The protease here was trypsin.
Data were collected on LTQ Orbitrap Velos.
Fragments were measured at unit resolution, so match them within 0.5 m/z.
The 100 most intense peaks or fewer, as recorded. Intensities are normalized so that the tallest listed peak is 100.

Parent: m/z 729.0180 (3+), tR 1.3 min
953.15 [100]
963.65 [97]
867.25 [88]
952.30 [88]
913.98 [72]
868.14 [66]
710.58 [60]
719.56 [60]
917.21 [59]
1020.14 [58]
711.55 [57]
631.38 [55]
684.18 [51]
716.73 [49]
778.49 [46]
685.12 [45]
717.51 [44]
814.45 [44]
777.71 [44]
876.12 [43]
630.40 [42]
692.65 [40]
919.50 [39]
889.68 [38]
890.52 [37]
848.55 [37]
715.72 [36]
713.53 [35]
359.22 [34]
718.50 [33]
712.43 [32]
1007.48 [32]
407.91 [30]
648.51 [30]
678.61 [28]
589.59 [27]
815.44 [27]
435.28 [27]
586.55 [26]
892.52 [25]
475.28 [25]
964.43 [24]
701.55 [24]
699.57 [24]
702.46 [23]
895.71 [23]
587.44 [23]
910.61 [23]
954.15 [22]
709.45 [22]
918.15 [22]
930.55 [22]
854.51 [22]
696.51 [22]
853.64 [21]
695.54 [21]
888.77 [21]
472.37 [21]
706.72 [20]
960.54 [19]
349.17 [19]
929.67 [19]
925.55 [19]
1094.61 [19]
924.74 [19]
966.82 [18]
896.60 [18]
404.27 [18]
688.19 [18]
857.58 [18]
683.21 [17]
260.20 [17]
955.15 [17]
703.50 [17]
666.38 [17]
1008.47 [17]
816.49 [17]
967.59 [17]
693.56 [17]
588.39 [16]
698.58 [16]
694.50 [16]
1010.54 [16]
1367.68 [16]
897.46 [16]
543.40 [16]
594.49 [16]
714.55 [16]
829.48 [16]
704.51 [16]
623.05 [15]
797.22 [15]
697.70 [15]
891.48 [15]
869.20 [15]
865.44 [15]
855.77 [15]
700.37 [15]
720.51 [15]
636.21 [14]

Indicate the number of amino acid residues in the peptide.
20 residues long.

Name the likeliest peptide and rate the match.
SM(ox)ISPVVC(cam)SNSDDFSALVIK, 99%

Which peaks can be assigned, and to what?
mz,ion
260.20,y2 +IK
359.22,y3 +V
472.37,y4 +L
543.40,y5 +A
630.40,y6 +S
777.71,y7 +F
892.52,y8 +D
1007.48,y9 +D
1094.61,y10 +S
648.51,y12^2 +SN
876.12,y16^2
919.50,y17^2 +S
435.28,b4
631.38,b6 +PV
857.58,b16^2
913.98,b17^2 +L
963.65,b18^2 +V
1020.14,b19^2 +I
848.55,b16-18^2
1008.47,y9 13C